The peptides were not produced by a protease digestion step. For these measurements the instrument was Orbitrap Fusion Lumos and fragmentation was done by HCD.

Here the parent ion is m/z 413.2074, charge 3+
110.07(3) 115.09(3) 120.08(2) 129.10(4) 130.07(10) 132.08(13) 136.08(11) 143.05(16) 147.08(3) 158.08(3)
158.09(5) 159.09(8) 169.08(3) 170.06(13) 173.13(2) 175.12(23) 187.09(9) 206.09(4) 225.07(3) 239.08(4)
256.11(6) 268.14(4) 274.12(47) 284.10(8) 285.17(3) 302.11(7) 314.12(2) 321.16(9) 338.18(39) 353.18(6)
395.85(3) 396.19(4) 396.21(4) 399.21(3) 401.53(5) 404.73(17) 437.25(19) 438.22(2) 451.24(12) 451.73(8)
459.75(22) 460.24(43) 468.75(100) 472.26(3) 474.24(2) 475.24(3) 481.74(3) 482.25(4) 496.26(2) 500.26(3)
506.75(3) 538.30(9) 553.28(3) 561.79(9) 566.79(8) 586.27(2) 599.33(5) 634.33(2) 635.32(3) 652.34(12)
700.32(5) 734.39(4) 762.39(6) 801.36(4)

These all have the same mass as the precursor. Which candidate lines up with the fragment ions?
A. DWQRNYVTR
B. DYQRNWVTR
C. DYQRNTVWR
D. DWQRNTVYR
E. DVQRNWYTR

The answer is D, DWQRNTVYR. Count the b and y ions that match: 9 for A, 3 for B, 3 for C, 12 for D and 2 for E.

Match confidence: 0.99
Assigned peaks: 468.75 is y7^2, 274.12 is a2, 460.24 is y7-NH3^2, 338.18 is y2, 175.12 is y1, 459.75 is y7-H2O^2, 437.25 is y3, 404.73 is y6^2, 652.34 is y5, 136.08 is Y immonium, 321.16 is y2-NH3, 538.30 is y4, 561.79 is y8^2, 159.09 is W immonium, 284.10 is b2-H2O, 302.11 is b2, 700.32 is b5, 158.09 is y1-NH3, 801.36 is b6, 396.21 is y6-NH3^2, 553.28 is y8-NH3^2, 500.26 is internal QRNT, 399.21 is internal QRN, 635.32 is y5-NH3, 285.17 is internal QR, 586.27 is b4, 634.33 is y5-H2O